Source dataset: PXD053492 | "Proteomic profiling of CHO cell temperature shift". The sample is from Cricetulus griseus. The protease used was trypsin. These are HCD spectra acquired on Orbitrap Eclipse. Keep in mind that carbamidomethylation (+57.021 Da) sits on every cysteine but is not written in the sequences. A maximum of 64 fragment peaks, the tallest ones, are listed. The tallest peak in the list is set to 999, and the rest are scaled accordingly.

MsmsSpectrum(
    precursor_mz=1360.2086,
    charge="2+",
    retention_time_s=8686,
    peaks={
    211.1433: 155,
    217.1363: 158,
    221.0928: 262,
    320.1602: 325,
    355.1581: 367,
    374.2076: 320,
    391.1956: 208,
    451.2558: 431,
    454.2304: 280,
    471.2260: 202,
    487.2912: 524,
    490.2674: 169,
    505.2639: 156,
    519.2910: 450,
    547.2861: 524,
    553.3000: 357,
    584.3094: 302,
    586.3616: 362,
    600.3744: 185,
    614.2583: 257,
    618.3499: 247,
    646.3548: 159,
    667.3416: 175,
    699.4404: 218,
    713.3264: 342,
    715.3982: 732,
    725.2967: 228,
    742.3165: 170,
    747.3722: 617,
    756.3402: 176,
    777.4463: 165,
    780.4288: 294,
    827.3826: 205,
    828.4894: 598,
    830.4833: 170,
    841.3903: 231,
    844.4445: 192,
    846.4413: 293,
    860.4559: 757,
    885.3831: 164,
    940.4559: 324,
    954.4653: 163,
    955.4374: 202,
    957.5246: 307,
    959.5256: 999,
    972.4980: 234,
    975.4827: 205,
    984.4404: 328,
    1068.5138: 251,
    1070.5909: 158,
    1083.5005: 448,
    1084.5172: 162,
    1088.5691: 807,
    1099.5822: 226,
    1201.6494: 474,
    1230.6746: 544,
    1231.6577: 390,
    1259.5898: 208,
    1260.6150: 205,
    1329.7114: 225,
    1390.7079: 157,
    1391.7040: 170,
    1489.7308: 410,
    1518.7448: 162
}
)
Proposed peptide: LMEPIYLVEIQCPEQVVGGIYGVL
Assignment confidence: highly likely
Modifications: only the fixed ones
Elemental formula: C125H199N27O36S2
Share of listed intensity explained: 51%
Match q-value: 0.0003
Order not shown by the fragments: L1-P4, P13-V16, V17-I20, Y21-L24
Fragment matches:
m/z 217.14: a2
m/z 320.16: int. YGV
m/z 355.16: int. PEQ
m/z 374.21: int. PIY
m/z 391.20: int. GGIY
m/z 451.26: y4
m/z 454.23: int. PEQV
m/z 471.23: b4
m/z 487.29: int. PIYL
m/z 505.26: int. YLVE
m/z 553.30: int. PEQVV
m/z 584.31: b5
m/z 586.36: int. PIYLV
m/z 715.40: int. PIYLVE
m/z 747.37: b6
m/z 777.45: y8
m/z 860.46: b7
m/z 959.53: b8
m/z 1088.57: b9
m/z 1201.65: b10
m/z 1230.67: y12
m/z 1329.71: b11
m/z 1390.71: y13
m/z 1391.70: y13 isotope
m/z 1489.73: b12
m/z 1518.74: y14